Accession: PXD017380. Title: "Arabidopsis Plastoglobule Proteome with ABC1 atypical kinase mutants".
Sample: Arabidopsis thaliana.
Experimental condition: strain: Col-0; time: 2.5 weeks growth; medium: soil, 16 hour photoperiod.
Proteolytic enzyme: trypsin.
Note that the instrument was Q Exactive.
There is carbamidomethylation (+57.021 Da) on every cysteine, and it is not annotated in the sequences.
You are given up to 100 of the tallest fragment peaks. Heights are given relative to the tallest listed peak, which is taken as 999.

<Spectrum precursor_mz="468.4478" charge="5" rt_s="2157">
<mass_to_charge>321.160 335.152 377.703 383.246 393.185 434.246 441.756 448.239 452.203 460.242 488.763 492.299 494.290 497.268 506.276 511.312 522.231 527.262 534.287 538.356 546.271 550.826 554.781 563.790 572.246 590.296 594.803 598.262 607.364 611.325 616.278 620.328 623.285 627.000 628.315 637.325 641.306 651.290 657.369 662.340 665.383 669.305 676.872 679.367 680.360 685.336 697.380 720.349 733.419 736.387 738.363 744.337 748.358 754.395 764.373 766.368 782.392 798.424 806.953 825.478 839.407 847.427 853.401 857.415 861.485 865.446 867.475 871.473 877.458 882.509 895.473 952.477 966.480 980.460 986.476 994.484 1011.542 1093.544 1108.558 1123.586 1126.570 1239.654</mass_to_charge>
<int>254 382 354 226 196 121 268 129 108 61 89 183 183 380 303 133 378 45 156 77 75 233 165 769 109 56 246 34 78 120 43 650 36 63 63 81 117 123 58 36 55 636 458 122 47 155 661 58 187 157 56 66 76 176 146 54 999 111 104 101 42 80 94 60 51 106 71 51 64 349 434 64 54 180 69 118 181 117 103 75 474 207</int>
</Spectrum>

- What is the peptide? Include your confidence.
  * GFPGTHEFLLLDEGKWQHVK, probability 99%

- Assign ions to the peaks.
  383.246 (y3 +HVK), 511.312 (y4 +Q), 697.380 (y5 +W), 825.478 (y6 +K), 882.509 (y7 +G), 441.756 (y7^2+), 1011.542 (y8 +E), 506.276 (y8^2+), 1126.570 (y9 +D), 563.790 (y9^2+), 1239.654 (y10 +L), 620.328 (y10^2+), 676.872 (y11^2+ +L), 733.419 (y12^2+ +L), 806.953 (y13^2+ +F), 871.473 (y14^2+ +E), 627.000 (y15^3+ +H), 986.476 (b9), 680.360 (y5-NH3), 497.268 (y8-H2O^2+), 1108.558 (y9-H2O), 554.781 (y9-H2O^2+), 611.325 (y10-H2O^2+), 798.424 (y13-NH3^2+), 748.358 (b14-H2O^2+), 452.203 (int WQH), 522.231 (int PGTHE), 527.262 (int HEFL), 669.305 (int PGTHEF)

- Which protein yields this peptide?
  Sedoheptulose-1,7-bisphosphatase, chloroplastic (At3g55800, P46283), residues 231 to 250 (not unique: other genes encoding it, 1).